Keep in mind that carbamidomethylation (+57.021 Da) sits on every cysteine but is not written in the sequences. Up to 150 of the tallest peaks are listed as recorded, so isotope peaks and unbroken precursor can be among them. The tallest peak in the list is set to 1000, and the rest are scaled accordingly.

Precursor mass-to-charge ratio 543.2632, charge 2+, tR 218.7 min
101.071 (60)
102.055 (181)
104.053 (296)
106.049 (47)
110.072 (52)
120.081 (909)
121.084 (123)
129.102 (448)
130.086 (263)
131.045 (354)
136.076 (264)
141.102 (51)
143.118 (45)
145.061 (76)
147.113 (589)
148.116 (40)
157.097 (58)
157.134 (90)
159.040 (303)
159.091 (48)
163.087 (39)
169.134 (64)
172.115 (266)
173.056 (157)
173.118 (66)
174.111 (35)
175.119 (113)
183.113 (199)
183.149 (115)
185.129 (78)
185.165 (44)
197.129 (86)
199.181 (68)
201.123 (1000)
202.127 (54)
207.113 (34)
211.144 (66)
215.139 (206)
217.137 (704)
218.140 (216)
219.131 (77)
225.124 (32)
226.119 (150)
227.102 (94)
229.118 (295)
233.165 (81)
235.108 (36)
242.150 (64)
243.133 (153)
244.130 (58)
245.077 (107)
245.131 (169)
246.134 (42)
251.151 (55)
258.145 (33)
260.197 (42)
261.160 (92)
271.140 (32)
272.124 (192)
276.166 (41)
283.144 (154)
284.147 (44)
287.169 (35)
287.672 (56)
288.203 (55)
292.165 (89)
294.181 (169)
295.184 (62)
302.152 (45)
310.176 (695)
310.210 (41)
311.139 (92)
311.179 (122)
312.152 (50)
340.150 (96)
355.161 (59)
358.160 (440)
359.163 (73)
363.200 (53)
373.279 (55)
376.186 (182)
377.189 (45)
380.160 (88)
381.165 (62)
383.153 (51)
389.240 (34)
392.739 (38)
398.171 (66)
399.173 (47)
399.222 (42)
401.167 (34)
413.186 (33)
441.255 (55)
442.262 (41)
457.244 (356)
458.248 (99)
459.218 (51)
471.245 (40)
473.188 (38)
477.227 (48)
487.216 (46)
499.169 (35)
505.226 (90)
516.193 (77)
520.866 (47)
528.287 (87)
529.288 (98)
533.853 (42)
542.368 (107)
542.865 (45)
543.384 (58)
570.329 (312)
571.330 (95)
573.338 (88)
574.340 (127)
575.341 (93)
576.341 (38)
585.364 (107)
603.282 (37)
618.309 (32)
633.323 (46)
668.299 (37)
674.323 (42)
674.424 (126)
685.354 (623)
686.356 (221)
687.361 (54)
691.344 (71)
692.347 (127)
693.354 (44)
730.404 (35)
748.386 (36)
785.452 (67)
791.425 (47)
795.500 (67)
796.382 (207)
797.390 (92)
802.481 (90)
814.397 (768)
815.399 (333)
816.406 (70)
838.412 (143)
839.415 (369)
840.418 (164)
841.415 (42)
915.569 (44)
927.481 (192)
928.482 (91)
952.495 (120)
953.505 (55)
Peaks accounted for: immonium E = 102.055 | immonium F = 120.081 | immonium F 13C = 121.084 | y1-18 = 129.102 | y1-17 = 130.086 | a1 = 131.045 | immonium Y = 136.076 | y1 = 147.113 | y1 13C = 148.116 | b1 = 159.040 | a2 = 244.130 | b2 = 272.124 | y2-18 = 292.165 | y2 = 310.176 | y2 13C = 311.179 | int LED-18 = 340.150 | int LED = 358.160 | int LED 13C = 359.163 | int DLF = 376.186 | int DLF 13C = 377.189 | b3-18 = 383.153 | b3 = 401.167 | y3 = 457.244 | y3 13C = 458.248 | int LEDL = 471.245 | int EDLF = 505.226 | b4 = 516.193 | y4 = 570.329 | y4 13C = 571.330 | y5 = 685.354 | y5 13C = 686.356 | y5 13C2 = 687.361 | y6-18 = 796.382 | y6-18 13C = 797.390 | y6 = 814.397 | y6 13C = 815.399 | y6 13C2 = 816.406 | y7 = 927.481 | y7 13C = 928.482
Plausible peptides:
1. (+43.01)-DLEDLFYK (prob. 0.99)
Elemental formula: C50H72N10O17
Cleavages seen: 7 of 7
Protein: Serine/arginine-rich splicing factor 9 (SRSF9, Q13242)
Species: Homo sapiens
Measured neutral mass: 1084.512 Da
Order taken from the database: none

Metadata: This sample is of Homo sapiens origin. The sample: material: cell line; strain: SNU119. The proteins underwent trypsin digestion. The peptide ions were fragmented by HCD.